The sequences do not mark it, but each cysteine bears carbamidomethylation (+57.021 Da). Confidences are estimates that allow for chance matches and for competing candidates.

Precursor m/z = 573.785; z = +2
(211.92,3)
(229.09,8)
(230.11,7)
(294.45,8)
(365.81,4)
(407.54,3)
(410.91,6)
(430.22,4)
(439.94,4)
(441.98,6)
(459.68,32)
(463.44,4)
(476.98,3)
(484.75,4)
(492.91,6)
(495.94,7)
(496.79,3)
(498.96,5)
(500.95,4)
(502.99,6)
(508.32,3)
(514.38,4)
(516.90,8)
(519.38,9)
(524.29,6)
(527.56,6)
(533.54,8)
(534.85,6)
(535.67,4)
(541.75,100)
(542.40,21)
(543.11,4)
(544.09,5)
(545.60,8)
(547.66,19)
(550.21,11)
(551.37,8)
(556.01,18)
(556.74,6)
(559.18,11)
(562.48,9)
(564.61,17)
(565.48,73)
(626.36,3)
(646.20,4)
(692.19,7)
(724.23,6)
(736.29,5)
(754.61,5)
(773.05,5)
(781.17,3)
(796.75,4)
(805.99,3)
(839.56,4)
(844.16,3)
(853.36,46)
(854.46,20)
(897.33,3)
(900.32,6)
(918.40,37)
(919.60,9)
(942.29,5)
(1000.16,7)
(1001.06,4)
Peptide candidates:
1. NNPERLEM(+15.99)K (firm)
Calculated monoisotopic mass: 1145.5499 Da
Bond coverage: 5 of 8
Source protein: Large ribosomal subunit protein bL33 (rpmG, A0A2T5IQ46)
Residues: 25-33
Species: Trichococcus patagoniensis
Observed mass: 1145.555 Da
Stretches of unproven order: P3-E4, R5-L6, M8-K9
Peak annotations: y5 at 692.19, y7 at 918.40, y7^2 at 459.68, y8^2 at 516.90, b2 at 229.09, b6 at 724.23, b7 at 853.36, y7-H2O at 900.32, b2-NH3 at 211.92, precursor-H2O^2 at 564.61, b7+i at 854.46, y7+i at 919.60

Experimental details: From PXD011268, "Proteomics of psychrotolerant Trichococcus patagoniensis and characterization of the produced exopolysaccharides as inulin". Sample: Trichococcus patagoniensis. The sample: strain: DSM 18806T; material: cells; treatment: growth at 30 °C; extract: French press lysate, in-gel tryptic digest; fraction: gel slice d. The digesting enzyme was trypsin. Tandem mass spectra were obtained on LTQ Orbitrap by means of CID fragmentation. Fragment m/z values are accurate only to about 0.5.